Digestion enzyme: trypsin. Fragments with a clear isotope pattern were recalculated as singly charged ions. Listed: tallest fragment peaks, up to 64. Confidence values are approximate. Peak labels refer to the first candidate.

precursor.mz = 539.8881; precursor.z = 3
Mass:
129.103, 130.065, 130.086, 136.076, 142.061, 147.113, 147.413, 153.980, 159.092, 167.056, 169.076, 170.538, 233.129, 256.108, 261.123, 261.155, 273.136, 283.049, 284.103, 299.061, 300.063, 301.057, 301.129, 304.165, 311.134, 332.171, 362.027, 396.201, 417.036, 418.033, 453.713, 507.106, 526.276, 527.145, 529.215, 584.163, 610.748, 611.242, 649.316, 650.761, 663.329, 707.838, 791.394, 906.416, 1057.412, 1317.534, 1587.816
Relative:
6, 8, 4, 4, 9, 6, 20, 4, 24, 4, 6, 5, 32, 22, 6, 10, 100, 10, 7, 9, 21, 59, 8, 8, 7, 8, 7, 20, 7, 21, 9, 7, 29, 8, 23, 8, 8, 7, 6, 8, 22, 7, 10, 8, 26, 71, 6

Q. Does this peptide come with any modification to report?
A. Yes, report trioxidation on C5.

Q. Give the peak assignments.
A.
mz,ion
147.113,y1
261.155,y2
526.276,y5
663.329,y6
332.171,y6++
791.394,y8
396.201,y8++
906.416,y9
453.713,y9++
1057.412,y10
529.215,y10++
610.748,y11++
1317.534,y12
301.129,b2
129.103,y1-H2O
130.086,y1-NH3
650.761,y12-NH3++
284.103,b2-NH3
273.136,a2
233.129,int. PY-CO
261.123,int. PY
527.145,int. PYC(+47.98)D
584.163,int. PYC(+47.98)DG
136.076,Y immonium
159.092,W immonium

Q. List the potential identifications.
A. NWPYC(+47.98)DGAHGAHNK
Conf.: 90%